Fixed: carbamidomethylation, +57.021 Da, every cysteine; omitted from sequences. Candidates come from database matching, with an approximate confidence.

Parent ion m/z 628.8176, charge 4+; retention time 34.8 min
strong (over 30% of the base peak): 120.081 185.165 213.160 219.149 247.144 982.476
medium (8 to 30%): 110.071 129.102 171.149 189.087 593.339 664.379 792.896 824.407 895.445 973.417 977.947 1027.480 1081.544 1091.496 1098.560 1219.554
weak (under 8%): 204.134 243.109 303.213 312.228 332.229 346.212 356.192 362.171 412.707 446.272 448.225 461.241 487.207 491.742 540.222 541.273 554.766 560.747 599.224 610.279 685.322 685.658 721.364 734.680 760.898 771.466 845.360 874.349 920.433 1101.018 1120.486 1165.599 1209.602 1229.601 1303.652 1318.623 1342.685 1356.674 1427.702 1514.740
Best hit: IVVFVDMGHSAFQVSACAFNKGK
Confidence in the match: secure, 99%
Mods: only the fixed ones
Monoisotopic mass: 2511.2403 Da
Error: +0.4 ppm
Share of listed intensity explained: 78%
Bond coverage: 18 of 22
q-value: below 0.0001
Protein: Heat shock protein 105 kDa (HSPH1, Q92598)
Protein's organism: Homo sapiens
Observed mass: 2511.241 Da
Residues whose order the peaks leave open: I1-V2, M7-H9, G22-K23
Fragment matches: 110.071 (imm(H)), 120.081 (imm(F)), 129.102 (y(1)-H2O), 185.165 (a(2)), 204.134 (y(2)), 213.160 (b(2)), 219.149 (internal VF-CO), 247.144 (internal VF), 312.228 (b(3)), 332.229 (y(3)), 346.212 (internal VVF), 362.171 (internal FVD), 412.707 (y(7)++), 446.272 (y(4)), 448.225 (y(8)++), 461.241 (internal VFVD), 491.742 (y(9)++), 541.273 (y(10)++), 593.339 (y(5)), 664.379 (y(6)), 685.322 (y(19)+++), 685.658 (y(19)+++ 13C), 824.407 (y(7)), 895.445 (y(8)), 920.433 (y(17)++), 977.947 (y(18)++), 982.476 (y(9)), 1027.480 (y(19)++), 1081.544 (y(10)), 1101.018 (y(20)++), 1209.602 (y(11)), 1303.652 (b(12)), 1356.674 (y(12)), 1427.702 (y(13)), 1514.740 (y(14))

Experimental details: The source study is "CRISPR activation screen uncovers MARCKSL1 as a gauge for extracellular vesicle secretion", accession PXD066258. This one is from Homo sapiens. Proteins were subjected to digestion with trypsin. Acquired with HCD fragmentation.